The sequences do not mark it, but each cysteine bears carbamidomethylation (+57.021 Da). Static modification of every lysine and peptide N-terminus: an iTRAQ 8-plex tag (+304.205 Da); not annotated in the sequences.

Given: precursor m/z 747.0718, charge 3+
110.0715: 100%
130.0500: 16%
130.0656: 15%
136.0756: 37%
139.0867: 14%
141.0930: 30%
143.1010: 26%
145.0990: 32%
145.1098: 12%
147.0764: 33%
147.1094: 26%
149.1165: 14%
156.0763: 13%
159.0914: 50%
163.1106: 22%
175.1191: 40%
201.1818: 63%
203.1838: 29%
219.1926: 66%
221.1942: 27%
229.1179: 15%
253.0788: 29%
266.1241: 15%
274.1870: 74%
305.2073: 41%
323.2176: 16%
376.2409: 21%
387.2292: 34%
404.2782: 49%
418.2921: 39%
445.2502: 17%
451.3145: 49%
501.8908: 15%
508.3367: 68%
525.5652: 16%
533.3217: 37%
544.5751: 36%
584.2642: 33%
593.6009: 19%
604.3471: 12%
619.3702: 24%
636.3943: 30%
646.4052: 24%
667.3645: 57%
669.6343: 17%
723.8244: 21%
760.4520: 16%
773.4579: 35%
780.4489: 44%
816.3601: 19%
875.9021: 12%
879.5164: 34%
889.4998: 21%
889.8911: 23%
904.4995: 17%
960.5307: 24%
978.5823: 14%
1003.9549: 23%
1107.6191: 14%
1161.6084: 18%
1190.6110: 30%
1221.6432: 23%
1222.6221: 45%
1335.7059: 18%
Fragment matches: 451.3145 -> y1+ | 508.3367 -> y2+ | 636.3943 -> y3+ | 773.4579 -> y4+ | 387.2292 -> y4++ | 904.4995 -> y5+ | 404.2782 -> b1+ | 533.3217 -> b2+ | 646.4052 -> b3+ | 760.4520 -> b4+ | 889.4998 -> b5+ | 960.5307 -> b6+ | 1107.6191 -> b7+ | 1222.6221 -> b8+ | 1335.7059 -> b9+ | 619.3702 -> y3-NH3+ | 110.0715 -> immonium H
Call: VEINEAFDLMHQGK
Estimated confidence: 99%
Molecular formula: C85[13C]14H159N25[15N]2O29S
Theoretical neutral mass: 2238.1928 Da
Intensity explained: 32%
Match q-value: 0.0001
Protein: S-(hydroxymethyl)glutathione dehydrogenase (C7M84_023832, A0A423U2Q9)
Organism: Penaeus vannamei
Neutral mass: 2238.194 Da
Cleavage: one end was not made by the enzyme
Order taken from the database: none

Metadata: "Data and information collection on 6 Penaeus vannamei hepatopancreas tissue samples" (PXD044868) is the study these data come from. The sample was sourced from Penaeus vannamei. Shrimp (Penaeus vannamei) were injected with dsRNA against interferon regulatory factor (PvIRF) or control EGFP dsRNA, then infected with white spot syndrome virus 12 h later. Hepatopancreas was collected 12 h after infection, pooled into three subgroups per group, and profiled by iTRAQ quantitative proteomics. Conditions of this sample: material: hepatopancreas; treatment: white spot syndrome virus infection; time: 12 h post infection. Cleaved with trypsin. What were the spectra measured on? Q Exactive HF.